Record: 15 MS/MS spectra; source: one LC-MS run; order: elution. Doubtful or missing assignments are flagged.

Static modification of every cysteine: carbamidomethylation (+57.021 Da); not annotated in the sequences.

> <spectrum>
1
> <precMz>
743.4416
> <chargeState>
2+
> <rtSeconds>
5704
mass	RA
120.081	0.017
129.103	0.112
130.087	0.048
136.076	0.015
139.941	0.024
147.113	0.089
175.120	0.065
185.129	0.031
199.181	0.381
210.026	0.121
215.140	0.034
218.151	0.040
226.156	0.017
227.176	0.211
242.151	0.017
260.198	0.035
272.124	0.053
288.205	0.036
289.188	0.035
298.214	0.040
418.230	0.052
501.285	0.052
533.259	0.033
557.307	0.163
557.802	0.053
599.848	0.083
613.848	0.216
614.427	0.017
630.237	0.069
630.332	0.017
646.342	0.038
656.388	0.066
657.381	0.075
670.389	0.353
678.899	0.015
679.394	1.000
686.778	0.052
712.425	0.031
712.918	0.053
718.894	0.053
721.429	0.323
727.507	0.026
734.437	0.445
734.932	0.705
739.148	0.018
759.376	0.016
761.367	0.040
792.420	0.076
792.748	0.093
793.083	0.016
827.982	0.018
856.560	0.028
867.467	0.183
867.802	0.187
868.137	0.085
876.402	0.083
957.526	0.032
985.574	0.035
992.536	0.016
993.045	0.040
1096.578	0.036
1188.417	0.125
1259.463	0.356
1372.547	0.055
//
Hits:
  TSRREEILQILK: 0.99
Peak assignments:
ion	m/z
y1-H2O	129.10
y1-NH3	130.09
y1	147.11
y2	260.20
b4	501.29
b9^2	557.31
b10^2	613.85
y5	614.43
b5	630.33
b11^2	670.39
y6	727.51
prec-H2O^2	734.44
prec-NH3^2	734.93
b6	759.38
y7	856.56
b9-NH3	1096.58

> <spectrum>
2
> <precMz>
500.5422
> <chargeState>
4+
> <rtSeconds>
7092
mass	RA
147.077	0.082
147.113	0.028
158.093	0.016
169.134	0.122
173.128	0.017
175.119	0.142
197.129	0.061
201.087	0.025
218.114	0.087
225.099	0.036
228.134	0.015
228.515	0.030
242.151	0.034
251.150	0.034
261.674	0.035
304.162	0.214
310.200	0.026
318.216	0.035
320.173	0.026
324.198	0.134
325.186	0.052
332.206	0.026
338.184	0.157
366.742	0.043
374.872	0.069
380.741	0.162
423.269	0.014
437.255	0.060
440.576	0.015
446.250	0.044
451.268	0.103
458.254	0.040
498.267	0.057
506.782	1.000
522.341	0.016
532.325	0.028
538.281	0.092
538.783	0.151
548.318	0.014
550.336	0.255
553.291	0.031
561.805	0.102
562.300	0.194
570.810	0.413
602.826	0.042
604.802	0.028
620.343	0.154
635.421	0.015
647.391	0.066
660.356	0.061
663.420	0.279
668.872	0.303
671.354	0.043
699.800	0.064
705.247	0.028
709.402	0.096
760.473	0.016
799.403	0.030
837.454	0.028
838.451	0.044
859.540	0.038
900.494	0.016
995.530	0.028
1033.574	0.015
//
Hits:
  ISHLVLPVQPVRNIEER: 0.99
Peak assignments:
ion	m/z
y1-NH3	158.09
internal PV-CO	169.13
a2	173.13
y1	175.12
internal PV	197.13
internal SH	225.10
internal VQ	228.13
internal HL	251.15
y2	304.16
b3-H2O	320.17
internal PVQ	325.19
b3	338.18
b7^2	380.74
a4	423.27
y11^3	446.25
b4	451.27
y7^2	458.25
y8-NH3^2	498.27
y8^2	506.78
a5	522.34
b5-H2O	532.33
b5	550.34
y9-H2O^2	561.81
y9-NH3^2	562.30
y9^2	570.81
y10^2	620.34
a6	635.42
y11-NH3^2	660.36
b6	663.42
y11^2	668.87
internal PVRNIE	709.40
b7	760.47
y6-NH3	799.40
b8	859.54
y8-NH3	995.53

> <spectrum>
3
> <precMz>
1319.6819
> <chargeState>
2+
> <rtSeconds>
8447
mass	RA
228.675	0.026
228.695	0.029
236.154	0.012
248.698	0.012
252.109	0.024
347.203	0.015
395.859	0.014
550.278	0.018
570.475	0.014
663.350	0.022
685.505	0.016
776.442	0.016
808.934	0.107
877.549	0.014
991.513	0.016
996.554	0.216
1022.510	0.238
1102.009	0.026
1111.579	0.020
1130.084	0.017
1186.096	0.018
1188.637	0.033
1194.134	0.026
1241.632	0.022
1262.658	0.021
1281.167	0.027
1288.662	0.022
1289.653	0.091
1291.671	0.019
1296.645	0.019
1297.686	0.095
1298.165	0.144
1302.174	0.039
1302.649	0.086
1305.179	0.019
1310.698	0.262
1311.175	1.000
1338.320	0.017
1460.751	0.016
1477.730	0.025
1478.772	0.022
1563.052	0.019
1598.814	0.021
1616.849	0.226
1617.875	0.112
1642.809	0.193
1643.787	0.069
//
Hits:
  NHQGLLLMDTTFRDAHQSLLATR: 0.90
Peak assignments:
ion	m/z
b2	252.11
y3	347.20
b5	550.28
b6	663.35
b7	776.44
y14^2	808.93
y9	996.55
b9	1022.51
y10	1111.58
y20^2	1130.08
y21^2	1194.13
y22^2	1262.66
prec-H2O^2	1310.70
prec-NH3^2	1311.18
y14-H2O	1598.81
y14	1616.85
b14	1642.81

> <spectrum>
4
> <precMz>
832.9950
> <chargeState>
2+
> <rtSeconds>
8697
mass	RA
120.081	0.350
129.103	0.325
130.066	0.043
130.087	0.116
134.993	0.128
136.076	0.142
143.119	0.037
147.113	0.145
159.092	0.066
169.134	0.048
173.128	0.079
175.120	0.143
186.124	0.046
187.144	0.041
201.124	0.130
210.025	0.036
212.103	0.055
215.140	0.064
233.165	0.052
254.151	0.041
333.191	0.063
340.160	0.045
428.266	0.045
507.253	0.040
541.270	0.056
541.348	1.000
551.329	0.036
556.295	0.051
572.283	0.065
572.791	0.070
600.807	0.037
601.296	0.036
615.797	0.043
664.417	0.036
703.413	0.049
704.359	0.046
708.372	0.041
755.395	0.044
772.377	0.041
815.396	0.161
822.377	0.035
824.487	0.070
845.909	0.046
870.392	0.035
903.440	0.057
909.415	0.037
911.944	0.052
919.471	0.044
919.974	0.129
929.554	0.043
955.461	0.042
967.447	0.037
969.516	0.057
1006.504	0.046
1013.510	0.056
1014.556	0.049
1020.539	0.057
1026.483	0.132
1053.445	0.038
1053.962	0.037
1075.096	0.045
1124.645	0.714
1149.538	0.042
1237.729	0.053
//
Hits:
  GILRQITINDLPVGR: 0.60
  other: 0.40
Peak assignments:
ion	m/z
a2	143.12
y1	175.12
internal PVG	254.15
y4	428.27
y5	541.35
b5-NH3	551.33
b6-NH3	664.42
prec-NH3^2	824.49
b10	1124.65
b11	1237.73

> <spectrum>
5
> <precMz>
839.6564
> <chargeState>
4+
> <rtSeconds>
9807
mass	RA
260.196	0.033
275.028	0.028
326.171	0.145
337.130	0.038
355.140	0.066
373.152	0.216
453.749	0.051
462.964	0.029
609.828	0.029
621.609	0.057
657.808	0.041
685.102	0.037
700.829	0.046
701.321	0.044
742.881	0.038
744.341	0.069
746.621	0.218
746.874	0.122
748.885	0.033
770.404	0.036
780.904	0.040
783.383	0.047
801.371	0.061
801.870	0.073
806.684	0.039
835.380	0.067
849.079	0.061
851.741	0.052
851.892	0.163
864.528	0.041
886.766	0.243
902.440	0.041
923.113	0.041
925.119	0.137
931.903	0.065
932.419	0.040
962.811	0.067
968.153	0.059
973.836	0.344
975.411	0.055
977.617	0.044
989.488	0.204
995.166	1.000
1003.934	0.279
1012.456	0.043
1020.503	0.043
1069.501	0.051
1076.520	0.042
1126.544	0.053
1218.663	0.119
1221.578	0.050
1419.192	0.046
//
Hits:
  EGWPLDIRVGLIGSCTNSSYEDM(ox)GRSAAVAK: 0.90
Peak assignments:
ion	m/z
internal PLD	326.17
b3-H2O	355.14
b3	373.15
y9^2	453.75
b11-H2O^2	609.83
y17^3	621.61
y13^2	700.83
y14^2	744.34
y28^4	746.62
y28^4 iso1	746.87
y15^2	801.37
y15^2 iso1	801.87
y24^3	849.08
y16^2	851.89
y25^3	886.77
y26^3	925.12
y17^2	931.90
y27^3	962.81
y18^2	975.41
y28^3	995.17
y19^2	1003.93
b11-H2O	1218.66

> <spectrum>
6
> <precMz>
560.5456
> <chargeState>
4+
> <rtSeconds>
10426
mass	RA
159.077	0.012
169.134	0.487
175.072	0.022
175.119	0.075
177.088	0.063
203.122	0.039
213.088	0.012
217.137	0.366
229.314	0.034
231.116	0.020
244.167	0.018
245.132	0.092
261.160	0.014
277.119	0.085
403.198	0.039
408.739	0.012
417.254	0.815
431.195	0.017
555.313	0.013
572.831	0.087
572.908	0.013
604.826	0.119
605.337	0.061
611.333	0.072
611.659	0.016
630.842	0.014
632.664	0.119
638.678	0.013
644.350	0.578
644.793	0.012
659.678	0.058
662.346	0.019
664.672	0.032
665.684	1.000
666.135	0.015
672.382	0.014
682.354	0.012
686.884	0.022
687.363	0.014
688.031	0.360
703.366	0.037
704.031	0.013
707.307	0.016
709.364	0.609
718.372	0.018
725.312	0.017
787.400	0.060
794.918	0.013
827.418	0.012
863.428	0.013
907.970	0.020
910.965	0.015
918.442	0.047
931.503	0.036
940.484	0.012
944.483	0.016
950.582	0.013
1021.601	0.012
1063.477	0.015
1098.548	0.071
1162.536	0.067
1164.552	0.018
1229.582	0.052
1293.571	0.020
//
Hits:
  IMVSRSELDM(ox)LDIREIFR: 0.90
Peak assignments:
ion	m/z
y1	175.12
internal MV-CO	203.12
a2	217.14
internal MV	231.12
b2	245.13
internal IF	261.16
y6-NH3^2	408.74
y6^2	417.25
y9-CH4SO^2	572.83
y9^2	604.83
y15^3	632.66
y10^2	662.35
y16^3	665.68
y17^3	709.36
y7-NH3	931.50

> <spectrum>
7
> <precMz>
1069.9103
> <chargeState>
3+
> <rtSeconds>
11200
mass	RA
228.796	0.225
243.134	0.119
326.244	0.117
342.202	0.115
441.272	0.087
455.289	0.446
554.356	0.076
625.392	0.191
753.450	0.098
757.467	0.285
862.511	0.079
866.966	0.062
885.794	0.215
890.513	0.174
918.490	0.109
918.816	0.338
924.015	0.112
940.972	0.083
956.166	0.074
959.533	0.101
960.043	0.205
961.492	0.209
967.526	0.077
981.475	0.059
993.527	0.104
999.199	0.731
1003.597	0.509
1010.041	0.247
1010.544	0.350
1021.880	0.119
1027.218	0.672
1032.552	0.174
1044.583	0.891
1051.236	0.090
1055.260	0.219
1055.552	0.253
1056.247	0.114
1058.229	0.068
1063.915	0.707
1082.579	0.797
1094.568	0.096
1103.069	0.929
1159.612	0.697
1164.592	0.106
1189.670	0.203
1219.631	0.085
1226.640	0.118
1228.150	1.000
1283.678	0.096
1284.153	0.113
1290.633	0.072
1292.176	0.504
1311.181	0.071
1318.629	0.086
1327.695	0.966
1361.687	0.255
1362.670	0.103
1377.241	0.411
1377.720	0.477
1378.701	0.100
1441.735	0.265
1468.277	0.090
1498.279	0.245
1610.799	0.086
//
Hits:
  LVLEVAQHLGESTVRTIAMDGTEGLVRGQK: 0.99
Peak assignments:
ion	m/z
internal LE	243.13
b3	326.24
internal VLE	342.20
internal VLEV	441.27
b4	455.29
b5	554.36
b6	625.39
b7	753.45
y7	757.47
a8	862.51
b8	890.51
b17^2	924.02
b18^2	959.53
b18^2 iso1	960.04
y28^3	999.20
b9	1003.60
y19^2	1010.04
y19^2 iso1	1010.54
y10	1044.58
prec-H2O^3	1063.92
b20^2	1082.58
y21-NH3^2	1094.57
y21^2	1103.07
y11	1159.61
b11	1189.67
y23-NH3^2	1219.63
y23^2	1228.15
y24-NH3^2	1283.68
y12	1290.63
y24^2	1292.18
b25^2	1311.18
y25^2	1327.70
y13	1361.69
y26^2	1377.24
b13	1377.72
y27^2	1441.74
y28^2	1498.28

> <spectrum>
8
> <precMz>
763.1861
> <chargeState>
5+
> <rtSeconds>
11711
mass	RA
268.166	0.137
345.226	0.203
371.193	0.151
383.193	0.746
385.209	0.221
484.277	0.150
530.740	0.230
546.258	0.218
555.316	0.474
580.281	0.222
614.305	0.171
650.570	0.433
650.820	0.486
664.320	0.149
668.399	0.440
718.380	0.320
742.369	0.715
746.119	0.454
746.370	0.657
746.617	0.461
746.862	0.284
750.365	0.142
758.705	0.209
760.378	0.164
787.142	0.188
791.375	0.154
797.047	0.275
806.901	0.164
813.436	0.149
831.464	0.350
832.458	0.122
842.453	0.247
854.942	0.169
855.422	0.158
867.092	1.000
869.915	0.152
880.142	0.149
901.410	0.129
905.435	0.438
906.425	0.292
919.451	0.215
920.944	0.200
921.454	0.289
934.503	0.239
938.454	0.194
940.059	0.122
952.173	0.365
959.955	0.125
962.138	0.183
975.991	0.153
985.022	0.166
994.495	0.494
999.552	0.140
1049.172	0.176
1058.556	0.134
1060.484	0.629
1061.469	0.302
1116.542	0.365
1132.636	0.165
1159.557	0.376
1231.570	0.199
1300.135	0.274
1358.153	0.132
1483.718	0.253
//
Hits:
  AIAELGIYPAVDPLDSTSRIMDPNIVGNEHYDVAR: 0.90
Peak assignments:
ion	m/z
internal PAV	268.17
y3	345.23
internal AELG	371.19
internal PAVD	383.19
b4	385.21
y9^2	530.74
b6	555.32
y10^2	580.28
b7	668.40
y13^2	742.37
y20^3	758.71
y6	760.38
y14-NH3^2	791.38
y21^3	797.05
b8	831.46
y23^3	867.09
y24^3	905.44
y25^3	938.45
y26^3	962.14
y27^3	994.50
b10	999.55
y9	1060.48
y10	1159.56
y23^2	1300.14

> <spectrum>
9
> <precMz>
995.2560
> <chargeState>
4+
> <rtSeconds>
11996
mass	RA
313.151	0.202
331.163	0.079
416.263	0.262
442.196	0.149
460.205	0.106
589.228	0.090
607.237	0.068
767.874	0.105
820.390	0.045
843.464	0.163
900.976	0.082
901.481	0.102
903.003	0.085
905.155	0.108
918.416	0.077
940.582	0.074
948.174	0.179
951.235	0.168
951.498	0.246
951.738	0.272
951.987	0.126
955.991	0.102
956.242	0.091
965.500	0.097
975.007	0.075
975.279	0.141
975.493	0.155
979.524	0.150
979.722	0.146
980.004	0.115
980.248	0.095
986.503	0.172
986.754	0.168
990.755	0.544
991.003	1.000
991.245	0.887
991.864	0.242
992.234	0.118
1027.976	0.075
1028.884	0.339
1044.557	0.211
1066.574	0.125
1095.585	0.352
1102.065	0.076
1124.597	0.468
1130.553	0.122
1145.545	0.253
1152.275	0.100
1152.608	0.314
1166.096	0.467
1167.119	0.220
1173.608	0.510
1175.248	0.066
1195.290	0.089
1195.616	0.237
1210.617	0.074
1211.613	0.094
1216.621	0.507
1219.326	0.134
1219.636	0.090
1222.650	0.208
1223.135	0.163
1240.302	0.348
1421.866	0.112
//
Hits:
  TGTAEM(ox)SSILEERILGADTSVDLEETGRVLSIGDGIAR: 0.90
Peak assignments:
ion	m/z
b4-H2O	313.15
b4	331.16
y4	416.26
b5-H2O	442.20
b5	460.21
b6-H2O	589.23
b6	607.24
b14^2	767.87
y16^2	843.46
y17^2	900.98
y17^2 iso1	901.48
y26^3	905.16
y27^3	948.17
prec-H2O^4	990.76
prec-NH3^4	991.00
y29^3	1028.88
y20^2	1044.56
y30^3	1066.57
y31^3	1095.59
y21^2	1102.07
y32^3	1124.60
y23^2	1166.10
y33^3	1173.61
y34^3	1216.62
y35^3	1240.30

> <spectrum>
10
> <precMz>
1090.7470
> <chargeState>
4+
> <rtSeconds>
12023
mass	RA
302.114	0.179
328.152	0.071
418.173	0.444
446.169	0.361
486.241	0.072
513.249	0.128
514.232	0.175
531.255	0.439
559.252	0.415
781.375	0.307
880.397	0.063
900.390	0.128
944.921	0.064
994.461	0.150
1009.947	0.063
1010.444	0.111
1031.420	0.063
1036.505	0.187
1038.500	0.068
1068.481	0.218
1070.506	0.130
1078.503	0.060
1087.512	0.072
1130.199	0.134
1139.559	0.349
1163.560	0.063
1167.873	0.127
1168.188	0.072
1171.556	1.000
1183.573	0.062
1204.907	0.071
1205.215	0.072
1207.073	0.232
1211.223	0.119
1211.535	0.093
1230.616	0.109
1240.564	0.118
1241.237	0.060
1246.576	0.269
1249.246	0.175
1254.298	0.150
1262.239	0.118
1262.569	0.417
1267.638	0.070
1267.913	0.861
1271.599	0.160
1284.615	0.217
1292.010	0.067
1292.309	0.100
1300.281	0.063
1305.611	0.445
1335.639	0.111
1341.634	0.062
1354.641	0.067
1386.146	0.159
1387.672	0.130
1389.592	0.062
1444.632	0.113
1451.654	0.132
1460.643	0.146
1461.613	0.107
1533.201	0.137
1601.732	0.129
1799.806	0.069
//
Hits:
  GSDWLGDQDAIHYMTEQAPASVVELENYGM(ox)PFSRTEDGK: 0.90
Peak assignments:
ion	m/z
internal DW	302.11
a4	418.17
b4	446.17
a5	531.26
b5	559.25
y21^3	781.38
y15^2	880.40
y16^2	944.92
y17^2	994.46
b18^2	1009.95
b18^2 iso1	1010.44
y9	1036.51
y19-H2O^2	1078.50
y19^2	1087.51
y21-CH4SO^2	1139.56
y31^3	1167.87
y21^2	1171.56
y22^2	1207.07
y11	1240.56
y34^3	1267.91
y35^3	1305.61
y24^2	1335.64
y25^2	1386.15
y26^2	1451.65
y27^2	1533.20
y28^2	1601.73

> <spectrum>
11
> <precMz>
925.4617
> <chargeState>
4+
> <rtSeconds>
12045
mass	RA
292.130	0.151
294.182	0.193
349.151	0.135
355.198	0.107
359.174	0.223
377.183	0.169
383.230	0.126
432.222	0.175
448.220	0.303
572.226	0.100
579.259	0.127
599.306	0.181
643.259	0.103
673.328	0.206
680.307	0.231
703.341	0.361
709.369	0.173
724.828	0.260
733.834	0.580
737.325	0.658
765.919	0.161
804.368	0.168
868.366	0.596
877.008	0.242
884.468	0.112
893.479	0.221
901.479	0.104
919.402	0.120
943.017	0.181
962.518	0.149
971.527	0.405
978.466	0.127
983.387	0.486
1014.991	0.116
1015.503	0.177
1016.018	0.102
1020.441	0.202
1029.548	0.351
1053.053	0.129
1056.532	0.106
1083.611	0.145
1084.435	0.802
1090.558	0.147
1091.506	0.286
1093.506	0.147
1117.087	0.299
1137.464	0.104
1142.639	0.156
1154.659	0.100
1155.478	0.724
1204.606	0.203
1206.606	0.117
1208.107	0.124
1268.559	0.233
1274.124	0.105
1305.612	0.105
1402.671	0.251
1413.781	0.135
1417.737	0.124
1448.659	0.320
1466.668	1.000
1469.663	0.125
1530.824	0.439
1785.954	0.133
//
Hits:
  FTQAGSEVSALLGRIPSAVGYQPTLATDMGTM(ox)QER: 0.98
Peak assignments:
ion	m/z
internal YQ	292.13
internal GYQ	349.15
internal PSAV	355.20
b3-H2O	359.17
b3	377.18
internal PTLA	383.23
y3	432.22
b4	448.22
y4	579.26
internal PTLATD	599.31
y6-CH4SO	673.33
y5	680.31
b14^2	709.37
y13-H2O^2	724.83
y13^2	733.83
y6	737.33
b15^2	765.92
y7-CH4SO	804.37
y7	868.37
b18-H2O^2	884.47
b18^2	893.48
b19^2	943.02
b20-H2O^2	962.52
b20^2	971.53
b10	978.47
y8	983.39
y9-CH4SO	1020.44
b21^2	1053.05
y9	1084.44
b22^2	1117.09
y10-H2O	1137.46
y10	1155.48
b12	1204.61
y11	1268.56
y12-CH4SO	1305.61
y13-CH4SO	1402.67
b14	1417.74
y13-H2O	1448.66
y13	1466.67
b15	1530.82
b18	1785.95

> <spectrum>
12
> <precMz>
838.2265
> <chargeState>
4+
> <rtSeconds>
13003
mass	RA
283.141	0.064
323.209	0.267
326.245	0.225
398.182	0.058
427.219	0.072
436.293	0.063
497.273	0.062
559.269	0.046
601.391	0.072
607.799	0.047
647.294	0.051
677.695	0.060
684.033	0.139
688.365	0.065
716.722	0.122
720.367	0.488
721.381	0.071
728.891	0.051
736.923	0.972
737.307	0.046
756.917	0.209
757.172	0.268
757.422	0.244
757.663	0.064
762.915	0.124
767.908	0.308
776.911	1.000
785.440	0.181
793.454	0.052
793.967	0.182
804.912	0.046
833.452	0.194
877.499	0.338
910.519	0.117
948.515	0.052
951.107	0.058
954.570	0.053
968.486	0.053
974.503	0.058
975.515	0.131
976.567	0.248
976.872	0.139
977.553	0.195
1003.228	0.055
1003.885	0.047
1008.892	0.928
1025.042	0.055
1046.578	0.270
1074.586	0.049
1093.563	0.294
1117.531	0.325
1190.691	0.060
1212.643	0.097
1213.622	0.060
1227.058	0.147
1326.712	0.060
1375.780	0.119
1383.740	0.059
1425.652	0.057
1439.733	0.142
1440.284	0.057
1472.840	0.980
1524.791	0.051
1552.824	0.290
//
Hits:
  LVIPSELGYGERGAPPKIPGGATLVFEVELLK: 0.90
Peak assignments:
ion	m/z
internal PGGA	283.14
internal PPK	323.21
b3	326.25
internal IPSE	427.22
internal PPKI	436.29
internal PGGATL	497.27
y5	601.39
y14^2	736.92
y29^4	756.92
y29^4 iso1	757.17
y29^4 iso2	757.42
y15^2	793.45
y7	877.50
y18^2	954.57
y8	976.57
y29^3	1008.89
y30^3	1046.58
y10	1190.69
y13	1375.78
y14	1472.84

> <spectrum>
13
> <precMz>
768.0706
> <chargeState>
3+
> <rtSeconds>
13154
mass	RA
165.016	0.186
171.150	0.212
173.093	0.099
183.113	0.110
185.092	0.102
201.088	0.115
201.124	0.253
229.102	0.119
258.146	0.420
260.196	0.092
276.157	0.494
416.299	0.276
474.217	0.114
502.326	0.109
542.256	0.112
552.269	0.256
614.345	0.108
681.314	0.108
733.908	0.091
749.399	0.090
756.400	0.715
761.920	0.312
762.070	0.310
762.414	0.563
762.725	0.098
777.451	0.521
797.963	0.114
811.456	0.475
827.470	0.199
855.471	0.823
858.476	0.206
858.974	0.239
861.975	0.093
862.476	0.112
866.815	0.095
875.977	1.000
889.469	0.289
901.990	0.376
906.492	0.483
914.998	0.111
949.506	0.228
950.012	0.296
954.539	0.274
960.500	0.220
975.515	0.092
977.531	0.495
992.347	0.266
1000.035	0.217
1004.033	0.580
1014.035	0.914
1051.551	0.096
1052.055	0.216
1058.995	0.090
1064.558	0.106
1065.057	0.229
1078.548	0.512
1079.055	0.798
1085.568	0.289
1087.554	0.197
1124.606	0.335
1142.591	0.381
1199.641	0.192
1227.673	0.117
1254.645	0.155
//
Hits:
  GRMEPIRWLLAAAGVEFEEK: 0.90
Peak assignments:
ion	m/z
y2-H2O	258.15
y2	276.16
b4	474.22
y4	552.27
y5	681.31
b14^2	761.92
prec-H2O^3	762.07
b15^2	811.46
b16^2	875.98
y16-NH3^2	906.49
y16^2	915.00
b17^2	949.51
b17^2 iso1	950.01
b18^2	1014.04
b19^2	1078.55
b19^2 iso1	1079.06

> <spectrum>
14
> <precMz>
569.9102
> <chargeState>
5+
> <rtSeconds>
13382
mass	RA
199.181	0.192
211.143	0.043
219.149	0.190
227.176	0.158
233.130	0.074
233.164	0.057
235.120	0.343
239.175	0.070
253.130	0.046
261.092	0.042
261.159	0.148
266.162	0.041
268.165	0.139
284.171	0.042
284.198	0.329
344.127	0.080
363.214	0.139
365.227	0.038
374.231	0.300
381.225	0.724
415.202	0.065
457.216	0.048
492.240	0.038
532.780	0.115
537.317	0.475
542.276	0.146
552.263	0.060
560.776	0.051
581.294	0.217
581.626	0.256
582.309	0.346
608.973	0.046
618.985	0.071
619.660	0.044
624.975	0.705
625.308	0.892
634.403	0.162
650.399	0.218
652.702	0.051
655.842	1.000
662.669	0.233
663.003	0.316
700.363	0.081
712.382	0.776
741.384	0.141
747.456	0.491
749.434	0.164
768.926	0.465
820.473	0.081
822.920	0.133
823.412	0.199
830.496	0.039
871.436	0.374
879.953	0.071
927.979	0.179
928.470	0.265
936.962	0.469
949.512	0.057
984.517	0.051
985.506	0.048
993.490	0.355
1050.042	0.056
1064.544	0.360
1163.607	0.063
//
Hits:
  MPYTNAVIHEVQRFADILPLGVPHK: 0.90
Peak assignments:
ion	m/z
y2-H2O	266.16
internal PLG	268.17
y2	284.17
y3-H2O	363.21
y7^2	374.23
y3	381.23
y5	537.32
b16^3	624.98
b16^3 iso1	625.31
y6	650.40
y17^3	652.70
b17^3	662.67
b17^3 iso1	663.00
b18^3	700.36
y7	747.46
b16^2	936.96
b17^2	993.49
b18^2	1050.04
Likely co-fragmented peptide: GLLLFVDEADAFLRK, 3+, precursor 569.65. Ions: b3 284.20, y5 634.40, y6 749.43, y7 820.47, y8 949.51, y9 1064.54, y10 1163.61

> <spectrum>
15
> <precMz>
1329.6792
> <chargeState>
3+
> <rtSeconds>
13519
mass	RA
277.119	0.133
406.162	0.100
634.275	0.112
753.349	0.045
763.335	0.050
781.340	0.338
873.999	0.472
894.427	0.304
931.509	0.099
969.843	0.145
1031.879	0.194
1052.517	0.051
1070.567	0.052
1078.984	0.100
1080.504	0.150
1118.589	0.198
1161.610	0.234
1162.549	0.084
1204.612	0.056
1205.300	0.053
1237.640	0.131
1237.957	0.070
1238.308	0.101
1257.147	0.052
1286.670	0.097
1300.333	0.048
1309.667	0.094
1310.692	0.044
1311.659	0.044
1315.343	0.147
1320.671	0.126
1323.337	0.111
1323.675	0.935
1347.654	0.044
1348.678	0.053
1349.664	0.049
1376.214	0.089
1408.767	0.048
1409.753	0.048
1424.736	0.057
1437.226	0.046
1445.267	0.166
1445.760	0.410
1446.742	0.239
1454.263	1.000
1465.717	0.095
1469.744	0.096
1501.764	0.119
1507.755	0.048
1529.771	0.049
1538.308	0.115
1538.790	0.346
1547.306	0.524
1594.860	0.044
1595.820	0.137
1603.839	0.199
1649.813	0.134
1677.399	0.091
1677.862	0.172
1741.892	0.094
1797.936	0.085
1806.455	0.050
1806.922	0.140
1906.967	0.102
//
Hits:
  EFVEEFIWPAVQSSALYEDRYLLGTSLARPCIAR: 0.90
Peak assignments:
ion	m/z
b2	277.12
internal EEF	406.16
b5	634.28
a6	753.35
b6-H2O	763.34
b6	781.34
y15^2	874.00
b7	894.43
y16^2	931.51
a8	1052.52
b8	1080.50
y21-NH3^2	1204.61
y32^3	1237.64
y33^3	1286.67
y23-H2O^2	1311.66
y23^2	1320.67
prec-H2O^3	1323.68
b11	1347.65
y26-H2O^2	1445.27
y26-NH3^2	1445.76
y26^2	1454.26
b26-NH3^2	1507.76
y27-H2O^2	1538.31
y27-NH3^2	1538.79
y27^2	1547.31
y28-H2O^2	1594.86
y28^2	1603.84
b14	1649.81
y29^2	1677.40
b29-NH3^2	1677.86
y30^2	1741.89
y31-NH3^2	1797.94
y31^2	1806.46
b33^2	1906.97

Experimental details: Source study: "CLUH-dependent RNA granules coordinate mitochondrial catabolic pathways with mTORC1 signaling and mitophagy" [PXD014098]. The sample analysed here came from Mus musculus. Proteins extracted in 4% SDS, acetone precipitated, reduced/alkylated, LysC/trypsin digested, SDB-RPS StageTip desalted; Easy nLC 1000 with 50 cm C18 column, 240 min gradient, Q Exactive Plus DDA top10 HCD; MaxQuant LFQ. The sample: material: primary hepatocytes; genotype: liver-specific Cluh knockout. The peptides come from proteins digested with trypsin. Fragmentation | HCD.